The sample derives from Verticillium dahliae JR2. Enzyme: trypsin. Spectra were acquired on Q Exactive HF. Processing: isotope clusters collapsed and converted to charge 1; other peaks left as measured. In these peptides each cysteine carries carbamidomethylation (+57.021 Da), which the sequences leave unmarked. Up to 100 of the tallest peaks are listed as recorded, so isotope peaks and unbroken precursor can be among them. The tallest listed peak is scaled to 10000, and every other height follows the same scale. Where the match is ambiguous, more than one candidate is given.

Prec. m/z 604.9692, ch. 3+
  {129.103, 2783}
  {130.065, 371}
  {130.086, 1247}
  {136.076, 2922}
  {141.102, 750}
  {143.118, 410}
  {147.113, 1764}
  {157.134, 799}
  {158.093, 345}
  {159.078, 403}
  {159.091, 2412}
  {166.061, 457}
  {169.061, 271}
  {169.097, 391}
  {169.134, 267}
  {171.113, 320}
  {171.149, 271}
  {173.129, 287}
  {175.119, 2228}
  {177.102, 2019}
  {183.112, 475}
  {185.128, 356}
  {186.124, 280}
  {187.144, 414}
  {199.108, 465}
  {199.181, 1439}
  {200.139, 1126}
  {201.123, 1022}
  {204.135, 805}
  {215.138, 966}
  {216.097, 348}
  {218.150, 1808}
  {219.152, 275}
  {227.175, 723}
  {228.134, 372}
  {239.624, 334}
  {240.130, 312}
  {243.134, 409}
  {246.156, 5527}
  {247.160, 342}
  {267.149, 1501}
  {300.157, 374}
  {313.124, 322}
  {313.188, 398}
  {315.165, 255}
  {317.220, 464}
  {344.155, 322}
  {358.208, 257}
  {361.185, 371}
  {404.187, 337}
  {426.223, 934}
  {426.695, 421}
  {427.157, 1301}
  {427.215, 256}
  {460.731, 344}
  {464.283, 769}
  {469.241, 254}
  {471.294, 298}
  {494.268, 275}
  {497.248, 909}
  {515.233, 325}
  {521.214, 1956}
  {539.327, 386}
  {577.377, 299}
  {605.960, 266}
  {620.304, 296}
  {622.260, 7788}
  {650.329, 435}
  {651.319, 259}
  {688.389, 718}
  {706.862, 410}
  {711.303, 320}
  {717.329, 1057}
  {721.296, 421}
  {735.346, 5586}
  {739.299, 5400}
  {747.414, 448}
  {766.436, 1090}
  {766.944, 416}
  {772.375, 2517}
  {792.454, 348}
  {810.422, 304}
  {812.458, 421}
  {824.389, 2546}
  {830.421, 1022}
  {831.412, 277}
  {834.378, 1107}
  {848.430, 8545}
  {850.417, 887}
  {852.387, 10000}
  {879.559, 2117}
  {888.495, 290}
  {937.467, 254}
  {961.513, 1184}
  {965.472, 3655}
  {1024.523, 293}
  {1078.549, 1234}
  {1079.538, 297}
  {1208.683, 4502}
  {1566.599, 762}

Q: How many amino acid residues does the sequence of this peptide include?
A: Residues: 16.

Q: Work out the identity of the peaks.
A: 175.119 -> y1 | 246.156 -> y2 | 361.185 -> y3 | 521.214 -> y4 | 622.260 -> y5 | 735.346 -> y6 | 848.430 -> y7 | 961.513 -> y8 | 427.157 -> b4 | 739.299 -> b7 | 852.387 -> b8 | 426.695 -> b8++ | 965.472 -> b9 | 1078.549 -> b10 | 158.093 -> y1-NH3 | 344.155 -> y3-NH3 | 717.329 -> y6-H2O | 830.421 -> y7-H2O | 831.412 -> y7-NH3 | 721.296 -> b7-H2O | 834.378 -> b8-H2O | 711.303 -> a7 | 824.389 -> a8 | 171.113 -> int. PT-CO | 187.144 -> int. LT-CO | 199.108 -> int. PT | 199.181 -> int. II-CO | 200.139 -> int. NI-CO | 215.138 -> int. LT | 216.097 -> int. TN | 227.175 -> int. II | 228.134 -> int. NI | 247.160 -> y2 M+1

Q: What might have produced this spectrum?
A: SDSHPTNIILLTCDAR
Conf.: firm

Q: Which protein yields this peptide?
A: Phosphoenolpyruvate carboxykinase (ATP) (VDGE_07446, A0A444RQC2), residues 423 to 438; number of other genes with the same peptide: 1.

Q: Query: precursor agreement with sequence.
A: The theoretical m/z is 604.9685, which gives an error of +1.2 ppm.